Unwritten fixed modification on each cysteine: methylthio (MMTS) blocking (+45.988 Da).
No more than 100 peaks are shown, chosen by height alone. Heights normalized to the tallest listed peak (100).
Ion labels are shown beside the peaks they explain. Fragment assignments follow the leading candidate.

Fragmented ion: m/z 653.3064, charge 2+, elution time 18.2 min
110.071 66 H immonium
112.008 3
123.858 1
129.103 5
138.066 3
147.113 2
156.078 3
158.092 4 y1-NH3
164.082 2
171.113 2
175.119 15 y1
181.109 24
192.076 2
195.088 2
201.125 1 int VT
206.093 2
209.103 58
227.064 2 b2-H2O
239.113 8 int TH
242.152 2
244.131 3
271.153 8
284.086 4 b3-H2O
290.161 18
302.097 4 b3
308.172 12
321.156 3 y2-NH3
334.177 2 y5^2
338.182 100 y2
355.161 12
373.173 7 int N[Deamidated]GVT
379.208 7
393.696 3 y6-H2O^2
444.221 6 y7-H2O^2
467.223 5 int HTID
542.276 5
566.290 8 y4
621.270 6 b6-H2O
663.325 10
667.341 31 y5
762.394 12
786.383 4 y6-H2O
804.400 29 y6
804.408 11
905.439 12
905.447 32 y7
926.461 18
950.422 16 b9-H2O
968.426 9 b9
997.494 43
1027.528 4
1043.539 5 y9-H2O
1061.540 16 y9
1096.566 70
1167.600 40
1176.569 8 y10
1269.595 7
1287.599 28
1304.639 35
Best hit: EN[Deamidated]GVTHTIDYR
Confidence: 99%
Mods: deamidation on N2 | Monoisotopic mass: 1304.5997 Da

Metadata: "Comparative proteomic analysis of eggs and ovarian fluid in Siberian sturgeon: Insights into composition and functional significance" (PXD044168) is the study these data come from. This sample is of Acipenser baerii origin. The peptides come from proteins digested with trypsin. The experiment used Orbitrap Exploris 480 as its mass spectrometer.